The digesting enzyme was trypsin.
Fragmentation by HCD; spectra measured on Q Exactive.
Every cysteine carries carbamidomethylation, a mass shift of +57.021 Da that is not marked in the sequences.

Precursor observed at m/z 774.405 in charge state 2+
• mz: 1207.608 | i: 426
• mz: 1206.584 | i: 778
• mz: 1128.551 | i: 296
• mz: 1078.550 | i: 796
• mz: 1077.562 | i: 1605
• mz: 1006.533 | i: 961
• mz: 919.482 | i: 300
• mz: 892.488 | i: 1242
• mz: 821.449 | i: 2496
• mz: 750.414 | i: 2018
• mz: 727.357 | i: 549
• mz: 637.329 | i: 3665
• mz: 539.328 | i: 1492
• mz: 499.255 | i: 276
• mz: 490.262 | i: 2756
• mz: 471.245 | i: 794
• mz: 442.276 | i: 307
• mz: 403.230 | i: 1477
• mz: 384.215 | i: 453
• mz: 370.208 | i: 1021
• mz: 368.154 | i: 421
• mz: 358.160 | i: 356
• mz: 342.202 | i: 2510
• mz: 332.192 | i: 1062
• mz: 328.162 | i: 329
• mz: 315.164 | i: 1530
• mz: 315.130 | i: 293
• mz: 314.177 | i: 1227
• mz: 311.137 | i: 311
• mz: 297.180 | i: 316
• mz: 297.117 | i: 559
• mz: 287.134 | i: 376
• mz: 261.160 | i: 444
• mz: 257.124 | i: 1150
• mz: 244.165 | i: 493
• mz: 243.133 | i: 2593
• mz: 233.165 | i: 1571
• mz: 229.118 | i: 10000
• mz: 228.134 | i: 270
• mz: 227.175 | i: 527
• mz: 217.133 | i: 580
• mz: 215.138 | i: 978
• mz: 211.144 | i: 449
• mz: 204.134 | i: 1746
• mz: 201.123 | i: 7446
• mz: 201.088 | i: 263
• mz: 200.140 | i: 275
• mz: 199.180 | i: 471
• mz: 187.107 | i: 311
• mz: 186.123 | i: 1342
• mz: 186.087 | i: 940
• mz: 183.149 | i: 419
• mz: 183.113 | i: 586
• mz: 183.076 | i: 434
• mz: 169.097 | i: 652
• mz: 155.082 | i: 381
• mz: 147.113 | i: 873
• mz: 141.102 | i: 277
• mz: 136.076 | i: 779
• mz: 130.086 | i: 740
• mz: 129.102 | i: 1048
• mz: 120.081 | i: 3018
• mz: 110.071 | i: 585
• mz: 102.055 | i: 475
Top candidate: DLLEANAAIFSAQGK
Posterior probability: 0.99
Modified residues: none | Elemental formula: C68H110N18O23 | Calculated monoisotopic mass: 1546.7991 Da | Bond coverage: 13 of 14 | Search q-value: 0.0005 | Stretches of unproven order: D1-L2
Annotated peaks:
102.055 E immonium
120.081 F immonium
129.102 y1-H2O+
130.086 y1-NH3+
147.113 y1+
183.076 internal-EA-H2O
186.087 internal-AN
186.123 y2-H2O+
187.107 y2-NH3+
199.180 internal-LL-CO
201.088 internal-EA
201.123 a2+
204.134 y2+
215.138 internal-LE-CO
227.175 internal-LL
229.118 b2+
233.165 internal-IF-CO
243.133 internal-LE
257.124 internal-ANA
261.160 internal-IF
287.134 internal-SAQ
297.117 internal-EAN-H2O
315.130 internal-EAN
315.164 y3-NH3+
328.162 internal-ANAA
332.192 y3+
342.202 b3+
370.208 internal-NAAI
403.230 y4+
471.245 b4+
490.262 y5+
637.329 y6+
727.357 b7+
750.414 y7+
821.449 y8+
892.488 y9+
1006.533 y10+
1077.562 y11+
1128.551 b11-NH3+